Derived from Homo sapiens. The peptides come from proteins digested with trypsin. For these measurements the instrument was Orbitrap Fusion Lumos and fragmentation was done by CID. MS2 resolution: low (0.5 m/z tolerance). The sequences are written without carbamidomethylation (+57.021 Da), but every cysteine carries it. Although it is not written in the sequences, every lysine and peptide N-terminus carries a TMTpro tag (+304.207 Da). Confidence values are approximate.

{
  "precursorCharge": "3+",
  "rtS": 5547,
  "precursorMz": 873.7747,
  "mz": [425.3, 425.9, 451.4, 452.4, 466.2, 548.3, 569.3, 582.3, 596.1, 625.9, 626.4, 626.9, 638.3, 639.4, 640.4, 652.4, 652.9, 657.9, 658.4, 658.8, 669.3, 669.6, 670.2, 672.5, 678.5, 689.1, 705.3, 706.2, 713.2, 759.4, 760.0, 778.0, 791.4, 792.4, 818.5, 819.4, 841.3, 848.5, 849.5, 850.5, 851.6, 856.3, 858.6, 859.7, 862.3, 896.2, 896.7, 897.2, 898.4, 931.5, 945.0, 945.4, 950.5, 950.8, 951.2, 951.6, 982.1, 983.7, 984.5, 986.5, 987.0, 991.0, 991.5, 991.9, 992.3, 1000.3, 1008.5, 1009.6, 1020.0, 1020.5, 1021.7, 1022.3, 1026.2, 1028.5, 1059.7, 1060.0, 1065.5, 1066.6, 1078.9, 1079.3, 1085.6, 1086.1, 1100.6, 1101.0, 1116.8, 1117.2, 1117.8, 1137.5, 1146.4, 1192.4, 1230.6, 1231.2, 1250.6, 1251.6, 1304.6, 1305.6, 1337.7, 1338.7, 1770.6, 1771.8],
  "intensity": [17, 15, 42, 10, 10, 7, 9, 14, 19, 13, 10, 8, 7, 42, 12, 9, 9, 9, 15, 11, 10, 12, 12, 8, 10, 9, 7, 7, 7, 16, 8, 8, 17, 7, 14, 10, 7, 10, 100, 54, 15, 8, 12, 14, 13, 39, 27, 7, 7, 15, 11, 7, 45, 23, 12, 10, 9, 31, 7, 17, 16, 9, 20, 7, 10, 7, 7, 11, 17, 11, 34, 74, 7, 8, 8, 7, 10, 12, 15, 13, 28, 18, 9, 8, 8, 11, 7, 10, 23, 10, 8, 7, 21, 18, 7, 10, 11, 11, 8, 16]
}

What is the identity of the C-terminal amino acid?
Lysine (K).

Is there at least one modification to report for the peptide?
No reportable modification.

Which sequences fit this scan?
MELLGCELSGCSEPLGMK (0.99)

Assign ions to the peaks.
849.5 is y5; 850.5 is y5+i; 451.4 is y1; 639.4 is y3; 1250.6 is b8; 1251.6 is b8+i; 791.4 is b4; 1771.8 is y13; 582.3 is y2; 669.6 is b9^2; 640.4 is y3+i; 1337.7 is b9; 1338.7 is b9+i; 1065.5 is y7; 848.5 is b5; 678.5 is b3; 1137.5 is b7; 452.4 is y1+i; 991.0 is b15^2; 982.1 is b15-18^2; 689.1 is b10-18^2; 778.0 is b11^2; 1028.5 is y16^2; 1008.5 is b6; 792.4 is b4+i; 548.3 is b2-17

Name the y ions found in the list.
y1, y2, y3, y5, y7, y13 and y16.

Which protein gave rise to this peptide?
EGF-like repeat and discoidin I-like domain-containing protein 3 (EDIL3, O43854), residues 309 to 326.

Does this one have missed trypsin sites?
No.